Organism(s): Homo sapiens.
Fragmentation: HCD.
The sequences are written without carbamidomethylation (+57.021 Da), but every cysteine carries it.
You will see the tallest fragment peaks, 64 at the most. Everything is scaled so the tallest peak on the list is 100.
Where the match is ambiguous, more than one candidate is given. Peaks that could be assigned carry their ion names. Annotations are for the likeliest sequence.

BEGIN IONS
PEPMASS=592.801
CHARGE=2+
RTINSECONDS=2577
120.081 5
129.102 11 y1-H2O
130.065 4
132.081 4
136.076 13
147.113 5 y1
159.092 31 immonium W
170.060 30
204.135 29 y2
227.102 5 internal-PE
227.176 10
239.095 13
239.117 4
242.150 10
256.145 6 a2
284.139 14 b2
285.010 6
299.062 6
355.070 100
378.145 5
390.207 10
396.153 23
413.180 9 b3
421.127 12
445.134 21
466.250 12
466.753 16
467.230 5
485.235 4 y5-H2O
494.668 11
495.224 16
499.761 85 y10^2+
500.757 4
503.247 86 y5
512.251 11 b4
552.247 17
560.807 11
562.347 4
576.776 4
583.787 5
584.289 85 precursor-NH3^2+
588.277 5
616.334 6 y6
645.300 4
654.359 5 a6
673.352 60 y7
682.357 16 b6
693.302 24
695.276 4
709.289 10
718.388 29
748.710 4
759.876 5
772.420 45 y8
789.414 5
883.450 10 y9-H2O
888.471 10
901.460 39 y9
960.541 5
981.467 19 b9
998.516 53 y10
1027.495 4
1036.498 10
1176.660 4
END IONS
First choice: WPEVGIPSDGK
Probability: 99%
Alternatives: n/a
Modifications: none
Calculated monoisotopic mass: 1183.5873 Da
Bonds covered: 8 of 10
Protein match: Receptor-type tyrosine-protein phosphatase alpha (PTPRA, P18433)
Taxon: Homo sapiens
Neutral mass: 1183.587 Da